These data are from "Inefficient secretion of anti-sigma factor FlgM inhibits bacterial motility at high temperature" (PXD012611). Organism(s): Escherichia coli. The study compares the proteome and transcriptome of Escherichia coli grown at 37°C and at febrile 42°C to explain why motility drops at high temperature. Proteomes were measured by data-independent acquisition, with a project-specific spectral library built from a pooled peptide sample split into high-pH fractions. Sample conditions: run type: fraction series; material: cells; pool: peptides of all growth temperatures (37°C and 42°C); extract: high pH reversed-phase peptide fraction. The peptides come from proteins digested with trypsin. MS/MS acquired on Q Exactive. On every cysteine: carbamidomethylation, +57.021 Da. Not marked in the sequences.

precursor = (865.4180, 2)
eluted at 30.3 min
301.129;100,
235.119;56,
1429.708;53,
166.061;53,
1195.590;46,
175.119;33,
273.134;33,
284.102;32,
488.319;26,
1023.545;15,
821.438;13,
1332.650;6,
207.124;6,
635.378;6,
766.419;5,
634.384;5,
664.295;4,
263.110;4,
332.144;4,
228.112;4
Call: YHPHGDSAVYDTIVR
Conf.: 99%
Also possible: none in contention
Mods: none
Chemical formula: C77H112N22O24
Theoretical neutral mass: 1728.8220 Da
Intensity explained: 74%
Bond coverage: 6 of 14
Taxon: Escherichia coli
Neutral mass: 1728.821 Da
Annotated peaks:
m/z 175.12: y1
m/z 488.32: y4
m/z 1023.55: y9
m/z 1195.59: y11
m/z 1332.65: y12
m/z 1429.71: y13
m/z 301.13: b2
m/z 273.13: a2
m/z 207.12: int. HP-CO
m/z 235.12: int. HP